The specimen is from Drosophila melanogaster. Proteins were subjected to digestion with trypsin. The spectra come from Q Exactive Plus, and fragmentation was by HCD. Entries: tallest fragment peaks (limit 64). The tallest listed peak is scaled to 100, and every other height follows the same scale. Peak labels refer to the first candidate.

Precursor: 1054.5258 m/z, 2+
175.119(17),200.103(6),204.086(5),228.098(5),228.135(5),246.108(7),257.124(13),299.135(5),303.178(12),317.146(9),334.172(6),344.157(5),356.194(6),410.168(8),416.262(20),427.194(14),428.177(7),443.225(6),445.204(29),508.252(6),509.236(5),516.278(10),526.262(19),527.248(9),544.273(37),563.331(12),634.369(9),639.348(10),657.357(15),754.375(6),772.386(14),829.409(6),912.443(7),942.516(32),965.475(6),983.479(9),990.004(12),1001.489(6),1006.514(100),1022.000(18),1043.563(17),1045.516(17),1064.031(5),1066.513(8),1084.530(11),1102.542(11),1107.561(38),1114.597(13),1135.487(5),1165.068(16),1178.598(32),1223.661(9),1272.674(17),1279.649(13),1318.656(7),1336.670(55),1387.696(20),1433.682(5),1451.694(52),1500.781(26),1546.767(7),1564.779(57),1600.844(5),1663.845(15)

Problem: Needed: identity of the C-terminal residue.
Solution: R = arginine.

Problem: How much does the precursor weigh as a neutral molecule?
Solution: 2107.037 Da [(m/z − 1.00728) × 2].

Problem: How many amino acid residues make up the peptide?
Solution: It contains 20 residues.

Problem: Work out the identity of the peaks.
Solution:
| m/z | ion |
|---|---|
| 175.12 | y1 +R |
| 303.18 | y2 +Q |
| 416.26 | y3 +L |
| 563.33 | y4 +F |
| 634.37 | y5 +A |
| 1006.51 | y8 +PQM(+15.99) |
| 1107.56 | y9 +T |
| 1178.60 | y10 +A |
| 1279.65 | y11 +T |
| 1336.67 | y12 +G |
| 1451.69 | y13 +D |
| 1564.78 | y14 +L |
| 1663.85 | y15 +V |
| 246.11 | b3 +TSG |
| 317.15 | b4 +A |
| 445.20 | b5 +Q |
| 544.27 | b6 +V |
| 657.36 | b7 +L |
| 772.39 | b8 +D |
| 829.41 | b9 +G |
| 1001.49 | b11 +TA |
| 1102.54 | b12 +T |
| 942.52 | y8-CH4SO |
| 1043.56 | y9-CH4SO |
| 1114.60 | y10-CH4SO |
| 1272.67 | y12-CH4SO |
| 1318.66 | y12-H2O |
| 1387.70 | y13-CH4SO |
| 1433.68 | y13-H2O |
| 1500.78 | y14-CH4SO |
| 1546.77 | y14-H2O |
| 228.10 | b3-H2O |
| 299.14 | b4-H2O |
| 427.19 | b5-H2O |
| 428.18 | b5-NH3 |
| 526.26 | b6-H2O |
| 527.25 | b6-NH3 |
| 639.35 | b7-H2O |
| 754.38 | b8-H2O |
| 912.44 | b10-H2O |
| 983.48 | b11-H2O |
| 1084.53 | b12-H2O |
| 516.28 | a6 |
| 1045.52 | parent-H2O++ |
| 200.10 | int(AQ) |
| 228.14 | int(QV) |
| 257.12 | int(GAQ) |
| 344.16 | int(SGAQ) |
| 356.19 | int(GAQV) |

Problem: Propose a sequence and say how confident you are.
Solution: TSGAQVLDGTATPQM(+15.99)AFLQR (high, 99%)

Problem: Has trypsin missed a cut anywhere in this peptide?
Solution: None present.

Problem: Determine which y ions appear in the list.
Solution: y1, y2, y3, y4, y5, y8, y9, y10, y11, y12, y13, y14 and y15.

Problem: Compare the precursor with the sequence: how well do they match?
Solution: Error in ppm: +0.1 (calculated m/z 1054.5257).